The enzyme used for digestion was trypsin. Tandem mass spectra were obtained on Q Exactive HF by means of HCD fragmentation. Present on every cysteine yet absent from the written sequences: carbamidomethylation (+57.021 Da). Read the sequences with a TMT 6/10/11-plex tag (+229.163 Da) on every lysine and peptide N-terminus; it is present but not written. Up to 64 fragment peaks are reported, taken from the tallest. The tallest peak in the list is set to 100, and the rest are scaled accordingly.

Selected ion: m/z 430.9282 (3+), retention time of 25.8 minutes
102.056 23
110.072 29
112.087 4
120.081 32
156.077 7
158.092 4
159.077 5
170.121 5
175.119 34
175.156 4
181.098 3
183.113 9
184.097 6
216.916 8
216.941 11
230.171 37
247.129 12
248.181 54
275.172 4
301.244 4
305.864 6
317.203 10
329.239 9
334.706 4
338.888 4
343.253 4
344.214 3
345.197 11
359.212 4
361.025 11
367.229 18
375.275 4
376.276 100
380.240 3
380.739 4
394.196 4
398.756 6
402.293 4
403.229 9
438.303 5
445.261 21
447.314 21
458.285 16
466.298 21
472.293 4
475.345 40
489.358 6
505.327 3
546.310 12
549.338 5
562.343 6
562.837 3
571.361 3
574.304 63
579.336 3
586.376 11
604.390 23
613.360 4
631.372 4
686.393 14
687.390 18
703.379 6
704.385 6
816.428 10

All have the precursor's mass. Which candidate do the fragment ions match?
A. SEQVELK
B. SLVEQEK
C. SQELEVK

C = SQELEVK.

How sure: almost certain, 98%
Fragment matches:
102.056  imm. E
230.171  intact tag
317.203  b1
376.276  y1
445.261  b2
475.345  y2
546.310  a3
574.304  b3
586.376  y3-H2O
604.390  y3
687.390  b4
816.428  b5